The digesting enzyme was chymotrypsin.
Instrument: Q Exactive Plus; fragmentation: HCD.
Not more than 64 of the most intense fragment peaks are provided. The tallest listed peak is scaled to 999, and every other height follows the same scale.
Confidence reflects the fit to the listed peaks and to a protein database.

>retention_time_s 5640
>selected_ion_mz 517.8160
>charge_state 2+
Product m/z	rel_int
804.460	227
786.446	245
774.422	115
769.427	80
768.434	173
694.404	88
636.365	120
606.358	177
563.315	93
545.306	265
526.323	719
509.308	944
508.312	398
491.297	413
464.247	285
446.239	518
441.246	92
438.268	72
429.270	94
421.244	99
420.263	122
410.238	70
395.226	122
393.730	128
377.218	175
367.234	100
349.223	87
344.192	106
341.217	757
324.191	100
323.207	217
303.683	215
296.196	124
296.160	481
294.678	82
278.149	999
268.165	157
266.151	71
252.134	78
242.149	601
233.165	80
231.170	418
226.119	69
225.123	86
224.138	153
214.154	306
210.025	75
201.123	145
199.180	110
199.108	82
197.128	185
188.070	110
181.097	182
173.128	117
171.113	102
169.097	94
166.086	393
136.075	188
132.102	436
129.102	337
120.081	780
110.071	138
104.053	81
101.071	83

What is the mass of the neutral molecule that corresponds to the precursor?
The m/z less the proton mass (1.00728), all multiplied by 2, is 1033.617 Da.

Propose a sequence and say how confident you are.
QLVPAPPTVL, probability 99%

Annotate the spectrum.
132.102 y1 | 231.170 y2 | 429.270 y4 | 526.323 y5 | 242.149 b2 | 341.217 b3 | 438.268 b4 | 509.308 b5 | 606.358 b6 | 804.460 b8 | 508.312 y5-H2O | 224.138 b2-H2O | 225.123 b2-NH3 | 323.207 b3-H2O | 324.191 b3-NH3 | 420.263 b4-H2O | 421.244 b4-NH3 | 491.297 b5-H2O | 786.446 b8-H2O | 101.071 a1 | 214.154 a2 | 169.097 int PA | 171.113 int PT-CO | 173.128 int TV-CO | 181.097 int PT-H2O | 197.128 int VP | 199.108 int PT | 201.123 int TV | 266.151 int PAP | 268.165 int VPA | 278.149 int PPT-H2O | 296.160 int PPT | 395.226 int PPTV | 464.247 int PAPPT | 563.315 int PAPPTV

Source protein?
WD repeat-containing protein 13 (WDR13, Q9H1Z4), residues 201 to 210.

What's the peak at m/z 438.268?
The peak at m/z 438.268 belongs to b4, i.e. the first 4 residues (QLVP), charge 1+.